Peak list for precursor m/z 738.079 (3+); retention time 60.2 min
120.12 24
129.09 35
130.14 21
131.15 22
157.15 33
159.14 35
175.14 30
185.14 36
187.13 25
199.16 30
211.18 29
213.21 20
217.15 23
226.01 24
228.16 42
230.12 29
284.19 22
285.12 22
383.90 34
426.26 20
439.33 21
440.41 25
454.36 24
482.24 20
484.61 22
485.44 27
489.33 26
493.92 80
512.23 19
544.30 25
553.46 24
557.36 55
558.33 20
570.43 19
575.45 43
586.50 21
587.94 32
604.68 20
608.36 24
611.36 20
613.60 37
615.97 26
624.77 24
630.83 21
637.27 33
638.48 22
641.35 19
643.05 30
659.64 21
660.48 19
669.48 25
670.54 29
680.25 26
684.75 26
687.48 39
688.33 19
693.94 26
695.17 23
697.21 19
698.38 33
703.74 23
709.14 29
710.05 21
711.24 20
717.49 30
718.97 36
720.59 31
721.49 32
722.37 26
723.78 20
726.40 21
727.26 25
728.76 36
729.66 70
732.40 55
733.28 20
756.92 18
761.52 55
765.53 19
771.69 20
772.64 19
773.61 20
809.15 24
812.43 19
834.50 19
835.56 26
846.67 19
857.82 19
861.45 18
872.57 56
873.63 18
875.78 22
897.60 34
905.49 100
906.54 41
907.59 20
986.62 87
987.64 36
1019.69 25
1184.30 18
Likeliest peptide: SATKTPTPLLDTPQSVSVITR, 0.99
Modifications: none
Matched intensity: 24%
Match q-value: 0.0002
Precursor neutral mass: 2211.215 Da
Peak annotations:
- a2+, 131.15
- y1-H2O+, 157.15
- b2+, 159.14
- y1+, 175.14
- b5+, 489.33
- y9++, 493.92
- y10++, 544.30
- y5+, 575.45
- b7+, 687.48
- b7+ 13C, 688.33
- b14-H2O++, 717.49
- b14++, 726.40
- precursor-H2O+++, 732.40
- y7+, 761.52
- b9+, 897.60
- y9+, 986.62
- y9+ 13C, 987.64
- b20++, 1019.69

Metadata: The sample was sourced from Methylorubrum extorquens PA1. Experimental condition: strain: PA1; material: bacterial cells; setting: in planta (Arabidopsis thaliana phyllosphere). Proteolytic enzyme: trypsin. Data were collected with HCD fragmentation on Orbitrap Fusion. Low-resolution MS/MS; allow 0.5 m/z on fragment masses.